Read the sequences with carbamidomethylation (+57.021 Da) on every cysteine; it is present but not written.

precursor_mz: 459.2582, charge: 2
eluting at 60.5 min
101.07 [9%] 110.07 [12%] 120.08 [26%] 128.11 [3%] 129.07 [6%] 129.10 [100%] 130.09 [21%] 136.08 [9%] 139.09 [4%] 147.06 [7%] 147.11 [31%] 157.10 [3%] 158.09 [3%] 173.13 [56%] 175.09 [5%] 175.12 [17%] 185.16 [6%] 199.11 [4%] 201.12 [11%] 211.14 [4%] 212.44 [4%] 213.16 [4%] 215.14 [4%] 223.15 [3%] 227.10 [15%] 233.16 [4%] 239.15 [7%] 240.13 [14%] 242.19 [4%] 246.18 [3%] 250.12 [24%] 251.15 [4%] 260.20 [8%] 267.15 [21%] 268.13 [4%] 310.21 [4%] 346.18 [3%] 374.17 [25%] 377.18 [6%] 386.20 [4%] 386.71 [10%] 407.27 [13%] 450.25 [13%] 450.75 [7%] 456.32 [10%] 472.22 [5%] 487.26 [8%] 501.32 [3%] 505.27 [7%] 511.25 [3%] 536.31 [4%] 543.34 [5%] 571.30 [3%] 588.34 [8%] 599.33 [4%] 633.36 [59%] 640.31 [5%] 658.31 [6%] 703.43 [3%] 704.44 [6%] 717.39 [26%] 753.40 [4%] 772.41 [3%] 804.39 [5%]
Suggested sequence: (fo)-QKPEFLK (weak, 60%) / QK(fo)PEFLK (very weak, 30%)
Precursor neutral mass: 916.502 Da
Fragment annotation (first sequence):
101.07 [9%](imm. Q) 110.07 [12%](unassigned) 120.08 [26%](imm. F) 128.11 [3%](unassigned) 129.07 [6%](a1) 129.10 [100%](y1-H2O) 130.09 [21%](y1-NH3) 136.08 [9%](unassigned) 139.09 [4%](unassigned) 147.06 [7%](unassigned) 147.11 [31%](y1) 157.10 [3%](unassigned) 158.09 [3%](unassigned) 173.13 [56%](unassigned) 175.09 [5%](unassigned) 175.12 [17%](unassigned) 185.16 [6%](unassigned) 199.11 [4%](unassigned) 201.12 [11%](unassigned) 211.14 [4%](unassigned) 212.44 [4%](unassigned) 213.16 [4%](unassigned) 215.14 [4%](unassigned) 223.15 [3%](unassigned) 227.10 [15%](unassigned) 233.16 [4%](unassigned) 239.15 [7%](unassigned) 240.13 [14%](unassigned) 242.19 [4%](y2-H2O) 246.18 [3%](unassigned) 250.12 [24%](unassigned) 251.15 [4%](unassigned) 260.20 [8%](y2) 267.15 [21%](b2-H2O) 268.13 [4%](b2-NH3) 310.21 [4%](unassigned) 346.18 [3%](unassigned) 374.17 [25%](internal PEF) 377.18 [6%](unassigned) 386.20 [4%](b6^2) 386.71 [10%](unassigned) 407.27 [13%](y3) 450.25 [13%](parent-H2O^2) 450.75 [7%](parent-NH3^2) 456.32 [10%](unassigned) 472.22 [5%](unassigned) 487.26 [8%](unassigned) 501.32 [3%](unassigned) 505.27 [7%](unassigned) 511.25 [3%](b4) 536.31 [4%](y4) 543.34 [5%](unassigned) 571.30 [3%](unassigned) 588.34 [8%](unassigned) 599.33 [4%](unassigned) 633.36 [59%](y5) 640.31 [5%](b5-H2O) 658.31 [6%](b5) 703.43 [3%](unassigned) 704.44 [6%](unassigned) 717.39 [26%](unassigned) 753.40 [4%](unassigned) 772.41 [3%](unassigned) 804.39 [5%](unassigned)

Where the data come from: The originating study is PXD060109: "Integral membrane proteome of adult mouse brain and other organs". The origin of the sample is Mus musculus. Conditions of this sample: genotype: wild type; material: bladder; extract: integral membrane fraction (carbonate-extracted); time: adult. Enzyme: trypsin.